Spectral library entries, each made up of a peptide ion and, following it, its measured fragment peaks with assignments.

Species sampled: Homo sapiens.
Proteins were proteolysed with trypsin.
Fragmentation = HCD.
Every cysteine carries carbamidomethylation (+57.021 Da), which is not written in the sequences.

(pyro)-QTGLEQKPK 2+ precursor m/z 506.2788
129.066 [7] | 129.094 [3] | 129.103 [66] "y1-18" | 130.087 [8] "y1-17" | 140.071 [9] |
143.119 [40] "internal GL-28" | 147.114 [20] "y1" | 149.045 [8] | 151.042 [3] | 169.062 [3] |
171.114 [12] "internal GL" | 185.093 [4] "a2" | 195.078 [20] "b2-18" | 209.130 [3] | 213.088 [4] "b2" |
215.140 [3] "internal LE-28" | 222.125 [3] | 226.156 [48] "y2-18" | 239.152 [33] | 240.100 [14] "internal EQ-18" |
240.135 [27] | 243.135 [9] "internal LE" | 244.167 [100] "y2" | 257.162 [8] "internal QK" | 258.109 [16] "internal EQ" |
281.051 [4] | 283.051 [8] | 299.063 [10] | 300.065 [15] | 300.158 [7] "internal GLE" |
301.061 [26] | 306.181 [14] "y5-18^2" | 336.242 [3] | 337.188 [8] | 346.979 [4] |
347.973 [3] | 351.168 [10] | 354.252 [8] "y3-18" | 355.199 [77] "a4" | 368.196 [7] "internal EQK-18" |
371.728 [4] "y6^2" | 372.262 [33] "y3" | 383.194 [37] "b4" | 386.206 [3] "internal EQK" | 400.238 [11] "y7^2" |
414.211 [4] | 417.039 [4] | 469.201 [3] | 476.212 [8] | 476.707 [3] |
482.313 [16] "y4-18" | 483.298 [26] "y4-17" | 497.274 [8] "parent-18^2" | 500.321 [41] "y4" | 512.239 [12] "b5" |
580.235 [3] | 593.345 [4] | 594.331 [15] | 611.354 [40] "y5-18" | 612.345 [17] |
629.365 [80] "y5" | 776.414 [3] | 799.475 [11] "y7" | 800.466 [3]
Chance of being right: 0.99

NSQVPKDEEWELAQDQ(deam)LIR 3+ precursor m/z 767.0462
130.065 [12] | 136.076 [5] | 159.092 [33] "Imm-W" | 174.088 [6] "a2" | 175.119 [32] "y1" |
182.082 [6] | 200.103 [4] "internal AQ" | 202.083 [10] "b2" | 228.135 [4] "internal QV" | 283.129 [6] |
288.204 [19] "y2" | 312.130 [6] "b3-18" | 313.114 [6] "b3-17" | 316.129 [9] "internal EW" | 330.142 [43] "b3" |
378.207 [5] "y6-18^2" | 387.212 [6] "y6^2" | 401.215 [6] "a4" | 401.288 [10] "y3" | 411.199 [4] "b4-18" |
412.186 [5] "b4-17" | 422.731 [9] "y7^2" | 429.210 [59] "b4" | 479.273 [12] "y8^2" | 530.331 [18] "y4" |
599.266 [10] "internal PKDEE" | 607.280 [13] "b10^2" | 613.270 [5] | 637.330 [4] "b6-17" | 645.358 [45] "y5" |
657.806 [10] | 663.296 [8] | 663.792 [8] | 671.800 [41] "b11^2" | 703.352 [5] |
714.339 [4] | 714.842 [6] | 728.341 [17] "b12^2" | 755.390 [7] | 756.392 [9] "y6-17" |
761.375 [5] "parent-17^3" | 763.861 [11] "b13^2" | 772.431 [4] | 773.417 [82] "y6" | 785.346 [18] "internal PKDEEW" |
827.421 [5] "y7-17" | 844.454 [100] "y7" | 872.922 [5] | 914.389 [32] | 926.953 [4] "y15-18^2" |
927.456 [7] "y15-17^2" | 935.967 [33] "y15^2" | 950.436 [4] | 957.539 [49] "y8" | 985.497 [12] "y16^2" |
1005.517 [4] | 1013.454 [6] | 1027.474 [38] "b9" | 1041.517 [4] | 1050.030 [9] |
1086.583 [17] "y9" | 1098.510 [9] | 1213.555 [11] "b10" | 1342.593 [20] "b11"
Chance of being right: 0.99